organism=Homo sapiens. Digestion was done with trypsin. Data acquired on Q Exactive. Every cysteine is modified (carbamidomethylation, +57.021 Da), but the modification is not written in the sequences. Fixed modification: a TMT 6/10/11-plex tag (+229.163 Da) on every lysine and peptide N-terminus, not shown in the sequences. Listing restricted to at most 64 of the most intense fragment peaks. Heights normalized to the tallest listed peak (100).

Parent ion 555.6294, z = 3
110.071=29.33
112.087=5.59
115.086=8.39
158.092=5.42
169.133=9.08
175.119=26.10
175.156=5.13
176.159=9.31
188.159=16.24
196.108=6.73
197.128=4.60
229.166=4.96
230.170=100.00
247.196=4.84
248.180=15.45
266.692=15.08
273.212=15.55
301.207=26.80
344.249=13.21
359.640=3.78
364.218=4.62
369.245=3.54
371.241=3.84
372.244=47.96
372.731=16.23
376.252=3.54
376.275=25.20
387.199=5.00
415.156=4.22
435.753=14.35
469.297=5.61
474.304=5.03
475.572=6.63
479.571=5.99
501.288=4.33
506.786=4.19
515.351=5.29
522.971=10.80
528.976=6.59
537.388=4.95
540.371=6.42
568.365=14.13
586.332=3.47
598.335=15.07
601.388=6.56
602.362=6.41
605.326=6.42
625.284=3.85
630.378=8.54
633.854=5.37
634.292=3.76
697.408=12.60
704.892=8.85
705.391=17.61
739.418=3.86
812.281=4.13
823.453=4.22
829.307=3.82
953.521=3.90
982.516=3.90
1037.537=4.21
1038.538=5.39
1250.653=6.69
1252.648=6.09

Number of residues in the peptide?
Number of residues: 11.

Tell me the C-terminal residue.
The residue is lysine (K).

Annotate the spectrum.
112.09  imm(R-17)
230.17  whole tag
266.69  y2^2+
273.21  a1
301.21  b1
344.25  a2
364.22  y4-17^2+
372.24  b2
372.73  y4^2+
376.28  y1
435.75  y6-98^2+
469.30  b3
515.35  y2-17
522.97  precursor-98^3+
540.37  a4
568.37  b4
598.34  y9-98^2+
630.38  y3-17
633.85  y10-98^2+
697.41  b5
823.45  b7-98

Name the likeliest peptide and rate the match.
#1 AAPVEGS(ph)PDRK, 99%

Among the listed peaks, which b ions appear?
b1, b2, b3, b4 and b5.

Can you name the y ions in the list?
y1, y2 and y4.

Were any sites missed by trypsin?
After R10; 1 in total.